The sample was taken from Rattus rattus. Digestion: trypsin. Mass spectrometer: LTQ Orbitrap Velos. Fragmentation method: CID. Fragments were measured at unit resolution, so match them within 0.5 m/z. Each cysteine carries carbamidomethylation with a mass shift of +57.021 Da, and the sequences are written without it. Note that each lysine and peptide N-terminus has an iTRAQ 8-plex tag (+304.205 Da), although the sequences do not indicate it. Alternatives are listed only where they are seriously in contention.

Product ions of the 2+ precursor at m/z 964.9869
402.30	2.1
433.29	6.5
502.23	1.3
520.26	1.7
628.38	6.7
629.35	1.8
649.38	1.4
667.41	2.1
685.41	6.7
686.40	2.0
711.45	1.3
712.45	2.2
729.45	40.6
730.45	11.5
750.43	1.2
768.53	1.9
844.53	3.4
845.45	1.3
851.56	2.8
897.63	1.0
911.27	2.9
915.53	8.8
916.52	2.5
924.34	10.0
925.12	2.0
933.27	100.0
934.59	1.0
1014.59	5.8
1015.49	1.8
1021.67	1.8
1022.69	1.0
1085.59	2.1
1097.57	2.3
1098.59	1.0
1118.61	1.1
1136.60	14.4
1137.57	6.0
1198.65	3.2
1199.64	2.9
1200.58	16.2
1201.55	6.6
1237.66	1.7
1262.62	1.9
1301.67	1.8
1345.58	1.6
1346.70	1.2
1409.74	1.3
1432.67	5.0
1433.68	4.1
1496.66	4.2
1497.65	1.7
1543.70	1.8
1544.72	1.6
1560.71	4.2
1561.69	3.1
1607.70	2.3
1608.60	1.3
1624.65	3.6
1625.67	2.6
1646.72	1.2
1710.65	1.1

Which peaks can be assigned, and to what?
402.30 -> y3 +NLR, 628.38 -> y5 +PE, 729.45 -> y6 +T, 844.53 -> y7 +D, 1496.66 -> y13, 433.29 -> b1 +Q, 667.41 -> b3 +SF, 1085.59 -> b7, 1200.58 -> b8 +D, 1301.67 -> b9 +T, 712.45 -> y6-NH3, 1624.65 -> b12-NH3, 915.53 -> b5 or y8, 629.35 -> y5 iso1, 730.45 -> y6 iso1, 845.45 -> y7 iso1, 1201.55 -> b8 iso1, 1497.65 -> y13 iso1, 1625.67 -> b12-NH3 iso1

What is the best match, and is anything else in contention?
QSFTM(+15.99)VADTPENLR
Assignment confidence: 0.99

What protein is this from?
LIM and SH3 domain protein 1 (Lasp1, Q99MZ8, Rattus norvegicus), residues 60 to 73.

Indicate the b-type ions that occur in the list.
b1, b3, b7, b8 and b9.

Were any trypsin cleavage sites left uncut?
No missed sites.

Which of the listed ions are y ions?
y3, y5, y6, y7 and y13.